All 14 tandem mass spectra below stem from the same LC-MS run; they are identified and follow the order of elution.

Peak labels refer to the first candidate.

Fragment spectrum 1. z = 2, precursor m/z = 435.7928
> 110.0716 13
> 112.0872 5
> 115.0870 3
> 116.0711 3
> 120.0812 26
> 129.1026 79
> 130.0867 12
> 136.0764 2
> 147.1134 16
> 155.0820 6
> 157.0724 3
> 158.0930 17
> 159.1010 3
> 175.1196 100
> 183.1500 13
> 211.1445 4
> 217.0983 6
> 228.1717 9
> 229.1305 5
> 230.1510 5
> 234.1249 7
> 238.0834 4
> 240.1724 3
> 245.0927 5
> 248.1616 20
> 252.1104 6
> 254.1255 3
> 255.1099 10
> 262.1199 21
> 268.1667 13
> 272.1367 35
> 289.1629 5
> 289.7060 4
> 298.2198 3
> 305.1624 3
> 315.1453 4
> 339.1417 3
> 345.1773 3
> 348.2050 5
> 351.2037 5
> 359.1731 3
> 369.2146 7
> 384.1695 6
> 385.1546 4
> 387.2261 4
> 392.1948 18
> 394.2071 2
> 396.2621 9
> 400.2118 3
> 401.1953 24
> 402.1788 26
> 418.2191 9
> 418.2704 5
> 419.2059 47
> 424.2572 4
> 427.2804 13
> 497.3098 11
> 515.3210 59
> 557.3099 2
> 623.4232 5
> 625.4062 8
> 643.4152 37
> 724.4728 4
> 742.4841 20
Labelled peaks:
129.10: y1-H2O
130.09: y1-NH3
147.11: y1
211.14: b2-NH3
228.17: b2
230.15: y2-H2O
248.16: y2
268.17: internal-PGI
369.21: internal-PGIT
396.26: internal-KPGI
418.27: y4
427.28: parent-NH3 2+
497.31: y5-H2O
515.32: y5
623.42: b6
625.41: y6-H2O
643.42: y6
724.47: b7
742.48: y7
Top hit: KVKPGITK
Confidence: secure, 99%
Lower-ranked matches: none
Precursor mass error: +1.4 ppm
Observed mass: 869.571 Da
Order taken from the database: G5-I6

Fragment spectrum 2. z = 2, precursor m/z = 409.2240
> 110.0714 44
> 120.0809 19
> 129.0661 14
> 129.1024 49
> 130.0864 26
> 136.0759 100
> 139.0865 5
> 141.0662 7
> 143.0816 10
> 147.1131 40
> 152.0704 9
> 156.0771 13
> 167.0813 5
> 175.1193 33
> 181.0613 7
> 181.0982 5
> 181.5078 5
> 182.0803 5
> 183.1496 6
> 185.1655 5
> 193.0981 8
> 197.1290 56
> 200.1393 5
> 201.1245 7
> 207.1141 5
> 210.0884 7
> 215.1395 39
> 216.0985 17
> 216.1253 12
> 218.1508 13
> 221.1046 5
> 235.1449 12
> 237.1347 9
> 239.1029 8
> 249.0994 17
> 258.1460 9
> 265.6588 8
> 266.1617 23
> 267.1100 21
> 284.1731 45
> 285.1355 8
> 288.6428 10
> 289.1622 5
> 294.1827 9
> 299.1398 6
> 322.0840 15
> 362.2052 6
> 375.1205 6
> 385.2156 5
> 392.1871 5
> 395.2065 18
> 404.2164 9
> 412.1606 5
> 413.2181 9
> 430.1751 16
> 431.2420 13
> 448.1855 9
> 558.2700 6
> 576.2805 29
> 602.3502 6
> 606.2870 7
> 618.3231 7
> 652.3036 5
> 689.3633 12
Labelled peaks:
129.10: y1-H2O
130.09: y1-NH3
147.11: y1
200.14: y2-H2O
201.12: y2-NH3
216.10: b2
218.15: y2
404.22: y4
602.35: y6
Top hit: SQVVADAK
Confidence: probable, 90%
Lower-ranked matches: none
Precursor mass error: -0.8 ppm
Observed mass: 816.433 Da
Order taken from the database: S1-Q2, A5-D6

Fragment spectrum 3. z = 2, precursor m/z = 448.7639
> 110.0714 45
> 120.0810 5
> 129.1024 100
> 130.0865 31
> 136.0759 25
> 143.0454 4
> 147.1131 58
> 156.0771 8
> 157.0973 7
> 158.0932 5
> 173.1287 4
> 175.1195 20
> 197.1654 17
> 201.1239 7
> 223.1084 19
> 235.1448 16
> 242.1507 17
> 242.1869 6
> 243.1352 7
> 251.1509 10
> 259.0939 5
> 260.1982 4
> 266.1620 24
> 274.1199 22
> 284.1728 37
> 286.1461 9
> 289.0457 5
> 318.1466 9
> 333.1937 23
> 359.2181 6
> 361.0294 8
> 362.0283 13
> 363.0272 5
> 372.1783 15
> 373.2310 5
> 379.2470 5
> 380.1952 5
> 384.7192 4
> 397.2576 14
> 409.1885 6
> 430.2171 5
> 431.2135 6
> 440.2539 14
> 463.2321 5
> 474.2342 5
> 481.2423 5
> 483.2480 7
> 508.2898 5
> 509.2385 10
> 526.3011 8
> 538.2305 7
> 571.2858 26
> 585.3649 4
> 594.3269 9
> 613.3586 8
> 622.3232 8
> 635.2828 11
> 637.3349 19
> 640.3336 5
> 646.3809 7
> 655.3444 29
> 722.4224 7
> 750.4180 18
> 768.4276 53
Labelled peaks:
110.07: immonium H
129.10: y1-H2O
130.09: y1-NH3
147.11: y1
242.19: b2
266.16: y2-H2O
284.17: y2
372.18: internal-LEE
379.25: y3-H2O
380.20: internal-ELH
384.72: y6 2+
397.26: y3
440.25: parent-NH3 2+
483.25: b4-NH3
508.29: y4-H2O
509.24: internal-EELH
526.30: y4
585.36: a5
613.36: b5
637.33: y5-H2O
655.34: y5
722.42: a6
750.42: b6
768.43: y6
Top hit: KLEELHK
Confidence: secure, 99%
Lower-ranked matches: none
Precursor mass error: +0.6 ppm
Observed mass: 895.513 Da
Order taken from the database: none

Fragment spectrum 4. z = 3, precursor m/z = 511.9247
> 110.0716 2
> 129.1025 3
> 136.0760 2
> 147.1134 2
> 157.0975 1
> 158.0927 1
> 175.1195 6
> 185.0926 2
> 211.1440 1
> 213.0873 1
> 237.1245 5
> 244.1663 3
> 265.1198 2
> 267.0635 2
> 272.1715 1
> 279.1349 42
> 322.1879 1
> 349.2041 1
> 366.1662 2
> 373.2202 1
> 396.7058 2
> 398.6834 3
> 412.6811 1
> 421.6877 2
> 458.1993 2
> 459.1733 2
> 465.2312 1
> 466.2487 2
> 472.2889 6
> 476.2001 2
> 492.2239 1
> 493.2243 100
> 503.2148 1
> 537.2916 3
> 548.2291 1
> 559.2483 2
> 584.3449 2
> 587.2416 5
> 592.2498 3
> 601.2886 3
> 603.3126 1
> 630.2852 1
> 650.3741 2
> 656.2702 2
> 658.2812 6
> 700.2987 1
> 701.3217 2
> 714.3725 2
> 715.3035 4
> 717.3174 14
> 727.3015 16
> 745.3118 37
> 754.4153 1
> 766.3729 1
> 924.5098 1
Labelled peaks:
110.07: immonium H
158.09: y1-NH3
175.12: y1
466.25: y4-CH4SO
537.29: y5-CH4SO
592.25: b5-H2O
601.29: y5
650.37: y6-CH4SO
714.37: y6
924.51: y8
Top hit: NDDKHPLIAAM(+15.99)HR
Confidence: probable, 90%
Lower-ranked matches: none
Precursor mass error: +0.3 ppm
Observed mass: 1532.752 Da
Order taken from the database: N1-H5, P6-L7, A9-H12

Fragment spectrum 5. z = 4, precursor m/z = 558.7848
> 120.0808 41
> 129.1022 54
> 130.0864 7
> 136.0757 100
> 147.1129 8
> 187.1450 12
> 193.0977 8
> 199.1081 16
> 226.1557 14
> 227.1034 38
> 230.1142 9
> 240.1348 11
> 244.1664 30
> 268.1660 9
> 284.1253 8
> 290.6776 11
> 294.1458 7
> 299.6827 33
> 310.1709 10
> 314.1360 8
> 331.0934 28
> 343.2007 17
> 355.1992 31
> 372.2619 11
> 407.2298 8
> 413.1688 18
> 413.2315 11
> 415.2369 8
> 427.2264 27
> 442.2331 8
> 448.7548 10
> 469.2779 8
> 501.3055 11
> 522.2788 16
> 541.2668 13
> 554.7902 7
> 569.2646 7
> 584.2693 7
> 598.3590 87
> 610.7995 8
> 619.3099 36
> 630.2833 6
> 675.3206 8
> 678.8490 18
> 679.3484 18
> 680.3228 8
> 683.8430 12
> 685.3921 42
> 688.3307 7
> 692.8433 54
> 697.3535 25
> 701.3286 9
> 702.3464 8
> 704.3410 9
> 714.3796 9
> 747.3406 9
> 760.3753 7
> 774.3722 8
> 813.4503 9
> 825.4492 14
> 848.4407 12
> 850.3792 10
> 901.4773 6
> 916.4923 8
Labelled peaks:
120.08: immonium F
129.10: y1-H2O
130.09: y1-NH3
136.08: immonium Y
147.11: y1
226.16: b2
227.10: b4-NH3 2+
244.17: y2
284.13: b5-NH3 2+
290.68: y5-H2O 2+
299.68: y5 2+
314.14: internal-SPE
343.20: y6 2+
355.20: b3
372.26: y3
413.17: internal-PEGE
413.23: b7 2+
442.23: internal-SPEK
501.31: y4
554.79: b10 2+
584.27: b5
598.36: y5
610.80: b11-NH3 2+
619.31: b11 2+
679.35: b6-H2O
680.32: b6-NH3
683.84: b12-H2O 2+
685.39: y6
692.84: b12 2+
697.35: b6
704.34: y12 2+
774.37: b13 2+
825.45: b7
Top hit: KPEDNLKPEGEFYSPEKPK
Confidence: secure, 99%
Lower-ranked matches: none
Precursor mass error: -0.4 ppm
Observed mass: 2231.110 Da
Order taken from the database: K1-P2, D4-N5, P8-G10

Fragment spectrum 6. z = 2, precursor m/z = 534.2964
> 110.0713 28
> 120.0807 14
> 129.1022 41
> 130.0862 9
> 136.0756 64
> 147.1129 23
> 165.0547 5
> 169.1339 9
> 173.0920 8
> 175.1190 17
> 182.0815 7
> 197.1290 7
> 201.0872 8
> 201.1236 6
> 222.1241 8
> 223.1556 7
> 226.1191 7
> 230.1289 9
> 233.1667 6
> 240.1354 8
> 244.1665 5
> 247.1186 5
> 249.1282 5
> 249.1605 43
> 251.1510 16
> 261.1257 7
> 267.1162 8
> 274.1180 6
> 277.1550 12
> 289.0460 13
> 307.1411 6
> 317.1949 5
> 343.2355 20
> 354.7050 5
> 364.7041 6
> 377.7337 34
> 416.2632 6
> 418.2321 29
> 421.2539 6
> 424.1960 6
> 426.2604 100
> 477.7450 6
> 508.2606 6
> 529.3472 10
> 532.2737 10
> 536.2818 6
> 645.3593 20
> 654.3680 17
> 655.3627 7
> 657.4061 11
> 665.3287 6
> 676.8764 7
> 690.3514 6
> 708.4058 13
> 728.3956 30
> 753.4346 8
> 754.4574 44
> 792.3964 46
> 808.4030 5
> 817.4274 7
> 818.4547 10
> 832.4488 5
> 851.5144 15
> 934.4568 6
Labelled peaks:
175.12: y1
317.19: y3
377.73: y7 2+
416.26: y4
426.26: y8 2+
529.35: y5
657.41: y6
754.46: y7
851.51: y8
Top hit: TDPPQLVAAR
Confidence: secure, 99%
Lower-ranked matches: none
Precursor mass error: +1.1 ppm
Observed mass: 1066.578 Da
Order taken from the database: T1-D2

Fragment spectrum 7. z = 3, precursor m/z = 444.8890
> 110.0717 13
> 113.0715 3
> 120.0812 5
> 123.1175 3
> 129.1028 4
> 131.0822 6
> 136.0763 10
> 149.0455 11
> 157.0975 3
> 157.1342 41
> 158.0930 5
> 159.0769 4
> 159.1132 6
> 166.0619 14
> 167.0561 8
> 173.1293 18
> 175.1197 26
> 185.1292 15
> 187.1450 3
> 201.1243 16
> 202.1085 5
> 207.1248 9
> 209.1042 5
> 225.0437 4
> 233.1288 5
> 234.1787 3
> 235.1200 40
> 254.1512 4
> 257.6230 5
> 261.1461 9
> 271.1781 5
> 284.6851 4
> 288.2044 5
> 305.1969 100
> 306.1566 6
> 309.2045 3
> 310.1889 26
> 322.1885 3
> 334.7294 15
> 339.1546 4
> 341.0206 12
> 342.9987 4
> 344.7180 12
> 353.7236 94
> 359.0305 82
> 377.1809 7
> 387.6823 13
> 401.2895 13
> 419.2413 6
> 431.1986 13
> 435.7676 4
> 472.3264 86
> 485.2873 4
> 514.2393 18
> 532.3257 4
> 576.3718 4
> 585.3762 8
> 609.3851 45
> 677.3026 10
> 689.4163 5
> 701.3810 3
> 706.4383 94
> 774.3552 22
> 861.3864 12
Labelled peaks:
110.07: immonium H
131.08: a2
136.08: immonium Y
158.09: y1-NH3
159.08: b2
175.12: y1
254.15: b3-H2O
257.62: y4 2+
339.15: y5 2+
377.18: y3
387.68: y6 2+
431.20: y7 2+
514.24: y4
677.30: y5
774.36: y6
861.39: y7
Top hit: GTLSLSPYHSDR
Confidence: secure, 99%
Lower-ranked matches: none
Precursor mass error: -1.4 ppm
Observed mass: 1331.645 Da
Order taken from the database: G1-T2, L3-L5, S10-D11

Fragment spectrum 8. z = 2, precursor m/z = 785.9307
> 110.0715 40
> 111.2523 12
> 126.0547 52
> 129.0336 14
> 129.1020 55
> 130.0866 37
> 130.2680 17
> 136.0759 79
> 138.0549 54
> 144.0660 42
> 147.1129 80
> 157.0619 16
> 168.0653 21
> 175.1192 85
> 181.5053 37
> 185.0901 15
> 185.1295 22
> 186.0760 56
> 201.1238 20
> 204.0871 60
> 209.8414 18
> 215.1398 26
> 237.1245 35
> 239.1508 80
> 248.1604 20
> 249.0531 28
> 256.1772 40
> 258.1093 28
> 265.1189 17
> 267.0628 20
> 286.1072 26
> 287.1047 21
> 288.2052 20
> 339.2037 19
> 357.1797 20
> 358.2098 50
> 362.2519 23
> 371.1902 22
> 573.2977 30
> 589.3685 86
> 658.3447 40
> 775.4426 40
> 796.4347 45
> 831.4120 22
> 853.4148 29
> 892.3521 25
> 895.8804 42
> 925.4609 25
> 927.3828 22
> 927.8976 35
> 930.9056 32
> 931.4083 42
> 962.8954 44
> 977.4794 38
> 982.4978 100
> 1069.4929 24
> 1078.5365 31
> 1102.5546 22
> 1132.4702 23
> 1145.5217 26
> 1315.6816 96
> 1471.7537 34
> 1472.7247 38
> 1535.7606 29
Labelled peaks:
175.12: y1
239.15: b2-NH3
256.18: b2
288.21: y2
339.20: internal-PLQ
358.21: y3-NH3
589.37: y5
658.34: y12 2+
775.44: y7
796.43: b7
977.48: y9
982.50: b9
1078.54: b10-NH3
1315.68: y12
Top hit: VRPLQSDADLTSLR
Confidence: probable, 90%
Lower-ranked matches: none
Precursor mass error: -0.4 ppm
Observed mass: 1569.847 Da
Order taken from the database: V1-R2, P3-Q5, S6-D7, A8-D9, L10-S12

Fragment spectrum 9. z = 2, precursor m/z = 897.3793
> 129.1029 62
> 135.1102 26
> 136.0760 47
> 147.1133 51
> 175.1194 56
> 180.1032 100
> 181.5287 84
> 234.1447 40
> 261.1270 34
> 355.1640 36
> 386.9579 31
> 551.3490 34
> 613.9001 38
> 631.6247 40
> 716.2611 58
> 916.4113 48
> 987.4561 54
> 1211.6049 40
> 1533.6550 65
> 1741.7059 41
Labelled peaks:
129.10: y1-H2O
147.11: y1
234.14: y2
261.13: b2
916.41: y8
987.46: y9
1533.66: y14
Top hit: LM(+15.99)DSNETASGFFDESK
Confidence: probable, 90%
Lower-ranked matches: none
Precursor mass error: -1.2 ppm
Observed mass: 1792.744 Da
Order taken from the database: L1-M2, D3-T7, S9-E14

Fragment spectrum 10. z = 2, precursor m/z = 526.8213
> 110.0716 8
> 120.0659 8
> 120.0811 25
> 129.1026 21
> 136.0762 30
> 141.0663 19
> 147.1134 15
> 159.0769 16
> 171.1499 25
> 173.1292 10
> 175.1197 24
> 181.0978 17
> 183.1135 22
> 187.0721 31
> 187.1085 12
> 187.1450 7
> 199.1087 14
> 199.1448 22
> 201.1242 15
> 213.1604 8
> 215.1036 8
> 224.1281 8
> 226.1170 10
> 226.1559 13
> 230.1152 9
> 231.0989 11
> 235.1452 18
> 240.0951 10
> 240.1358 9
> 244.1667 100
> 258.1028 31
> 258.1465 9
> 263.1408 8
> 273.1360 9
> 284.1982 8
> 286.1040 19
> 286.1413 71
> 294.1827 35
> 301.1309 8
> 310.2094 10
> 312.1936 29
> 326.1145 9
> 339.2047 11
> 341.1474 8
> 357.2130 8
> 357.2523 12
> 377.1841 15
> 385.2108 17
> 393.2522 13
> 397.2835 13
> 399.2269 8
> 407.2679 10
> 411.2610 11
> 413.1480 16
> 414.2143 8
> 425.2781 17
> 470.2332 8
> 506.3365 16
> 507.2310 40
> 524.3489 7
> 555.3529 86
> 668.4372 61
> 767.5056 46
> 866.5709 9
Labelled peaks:
129.10: y1-H2O
147.11: y1
159.08: a2
187.07: b2
226.16: y2-H2O
244.17: y2
258.15: a3
286.14: b3
294.18: internal-LPT-H2O
312.19: internal-LPT
357.21: a4
357.25: y3
385.21: b4
411.26: internal-VLPT
425.28: y8-NH3 2+
555.35: y5
668.44: y6
767.51: y7
866.57: y8
Top hit: ADVVLPTIPK
Confidence: secure, 99%
Lower-ranked matches: none
Precursor mass error: +0.3 ppm
Observed mass: 1051.628 Da
Order taken from the database: A1-D2, P6-T7

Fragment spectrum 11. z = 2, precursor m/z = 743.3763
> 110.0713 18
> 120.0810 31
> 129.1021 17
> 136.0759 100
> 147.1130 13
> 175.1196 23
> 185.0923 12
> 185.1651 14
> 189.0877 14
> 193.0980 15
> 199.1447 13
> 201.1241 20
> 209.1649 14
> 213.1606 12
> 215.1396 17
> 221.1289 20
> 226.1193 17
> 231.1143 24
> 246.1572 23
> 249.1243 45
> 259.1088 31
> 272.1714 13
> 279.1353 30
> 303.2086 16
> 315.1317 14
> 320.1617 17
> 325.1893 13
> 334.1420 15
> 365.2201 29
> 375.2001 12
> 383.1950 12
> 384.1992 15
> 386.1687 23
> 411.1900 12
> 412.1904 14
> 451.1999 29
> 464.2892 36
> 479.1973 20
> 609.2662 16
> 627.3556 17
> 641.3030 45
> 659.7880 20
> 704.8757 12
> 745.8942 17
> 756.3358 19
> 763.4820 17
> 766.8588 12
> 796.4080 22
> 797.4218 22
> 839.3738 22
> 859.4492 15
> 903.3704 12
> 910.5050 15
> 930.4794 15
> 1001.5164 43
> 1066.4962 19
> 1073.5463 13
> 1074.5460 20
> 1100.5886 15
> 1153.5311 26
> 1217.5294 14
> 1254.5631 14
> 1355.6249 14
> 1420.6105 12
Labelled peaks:
175.12: y1
315.13: b3
386.17: b4
859.45: y6
930.48: y7
1001.52: y8
1100.59: y9
Top hit: DAQAVAAWEQQLR
Confidence: probable, 90%
Lower-ranked matches: none
Precursor mass error: +0.6 ppm
Observed mass: 1484.738 Da
Order taken from the database: D1-Q3, W8-L12
Likely interfering peptide: QFGYVVLTTSGGIM(+15.99)DHEEAR (3+), giving y2 246.16, y3 375.20, y5 641.30, y7 903.37, y11 1217.53

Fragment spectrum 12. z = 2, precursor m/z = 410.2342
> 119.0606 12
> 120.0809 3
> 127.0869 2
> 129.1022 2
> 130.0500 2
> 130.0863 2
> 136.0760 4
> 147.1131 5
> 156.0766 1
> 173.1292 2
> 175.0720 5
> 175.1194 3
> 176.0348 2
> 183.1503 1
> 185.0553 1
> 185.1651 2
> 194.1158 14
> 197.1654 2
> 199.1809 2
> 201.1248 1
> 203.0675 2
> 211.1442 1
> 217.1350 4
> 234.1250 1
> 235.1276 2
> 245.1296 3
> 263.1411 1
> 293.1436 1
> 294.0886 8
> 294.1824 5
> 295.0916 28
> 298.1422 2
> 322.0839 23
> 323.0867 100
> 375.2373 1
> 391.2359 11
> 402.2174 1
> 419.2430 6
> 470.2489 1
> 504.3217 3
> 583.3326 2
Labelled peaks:
120.08: immonium F
129.10: y1-H2O
130.09: y1-NH3
147.11: y1
175.07: a2
185.06: b2-H2O
203.07: b2
294.18: y2
298.14: b3-H2O
391.24: y3
504.32: y4
Top hit: DSLLPFK
Confidence: probable, 90%
Lower-ranked matches: none
Precursor mass error: +0.1 ppm
Observed mass: 818.454 Da
Order taken from the database: D1-S2

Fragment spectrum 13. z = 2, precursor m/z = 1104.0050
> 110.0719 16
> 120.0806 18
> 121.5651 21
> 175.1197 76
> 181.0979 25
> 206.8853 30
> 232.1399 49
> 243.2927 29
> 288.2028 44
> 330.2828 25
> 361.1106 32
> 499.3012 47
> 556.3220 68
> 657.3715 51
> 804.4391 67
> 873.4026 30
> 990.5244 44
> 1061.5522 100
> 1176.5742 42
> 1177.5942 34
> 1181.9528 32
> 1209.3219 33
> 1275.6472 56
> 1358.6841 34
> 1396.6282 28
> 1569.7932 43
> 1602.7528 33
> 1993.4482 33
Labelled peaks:
120.08: immonium F
175.12: y1
181.10: b2-CH4SO
232.14: y2
499.30: y5
556.32: y6
657.37: y7
804.44: y8
990.52: y9
1061.55: y10
1176.57: y11
1275.65: y12
1358.68: y13-CH4SO
1569.79: y16-CH4SO
Top hit: M(+15.99)PTNNGPGM(+15.99)VDAWFTGPGLGR
Confidence: secure, 98%
Lower-ranked matches: none
Precursor mass error: +0.9 ppm
Observed mass: 2205.995 Da
Order taken from the database: M1-M9, P17-L19

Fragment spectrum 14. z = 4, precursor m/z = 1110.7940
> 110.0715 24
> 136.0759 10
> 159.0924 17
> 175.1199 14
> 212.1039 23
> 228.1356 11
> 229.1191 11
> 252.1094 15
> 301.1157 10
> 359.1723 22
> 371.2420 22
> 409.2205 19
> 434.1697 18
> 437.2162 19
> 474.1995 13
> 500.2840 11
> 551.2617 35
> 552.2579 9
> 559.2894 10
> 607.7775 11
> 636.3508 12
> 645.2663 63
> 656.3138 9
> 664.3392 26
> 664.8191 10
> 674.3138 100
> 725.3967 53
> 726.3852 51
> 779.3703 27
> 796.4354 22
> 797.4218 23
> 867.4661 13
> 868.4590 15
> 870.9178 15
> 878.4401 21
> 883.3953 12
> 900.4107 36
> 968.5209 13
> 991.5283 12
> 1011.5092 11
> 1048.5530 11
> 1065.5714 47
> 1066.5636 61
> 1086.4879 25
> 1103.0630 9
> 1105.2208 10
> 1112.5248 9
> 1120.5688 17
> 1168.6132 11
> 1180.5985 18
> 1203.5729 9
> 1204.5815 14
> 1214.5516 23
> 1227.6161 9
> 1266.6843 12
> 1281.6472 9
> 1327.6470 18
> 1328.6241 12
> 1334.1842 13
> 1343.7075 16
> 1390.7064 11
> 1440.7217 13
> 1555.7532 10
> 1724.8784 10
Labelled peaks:
136.08: immonium Y
159.09: immonium W
175.12: y1
212.10: internal-NP
228.14: internal-NL
229.12: internal-LD
301.12: internal-DNA
359.17: b3
371.24: y3
500.28: y4
559.29: b5
607.78: b10 2+
674.31: b6
725.40: y6
796.44: y7
867.47: y8
870.92: b15 2+
900.41: b8
968.52: y9
1048.55: y10-NH3
1065.57: y10
1086.49: b9
1214.55: b10
1327.65: b11
1440.72: b12
1555.75: b13
Top hit: RSDSLDPEWQLIDNAYSANNSNLINLDTTNPTAAPQEPVR
Confidence: probable, 90%
Lower-ranked matches: none
Precursor mass error: +4.6 ppm
Observed mass: 4439.147 Da
Order taken from the database: R1-D3, S4-L5, P7-E8, N14-A15, Y16-N30, P35-Q36, P38-V39

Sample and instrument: The sample is from Drosophila melanogaster. The study asks how the ER protein Gore-tex/Osiris23 (Gox) drives nanopore formation in Drosophila olfactory hair cuticle through ER-phagy and endocytosis. Affinity purification mass spectrometry of tagged Gox expressed in S2 cells was used to find interacting proteins, and a PTM analysis mapped Gox ubiquitination sites. The sample: strain: Schneider 2 (S2) cells; material: cultured cells; medium: Sf-900II serum-free medium. Digestion enzyme: trypsin.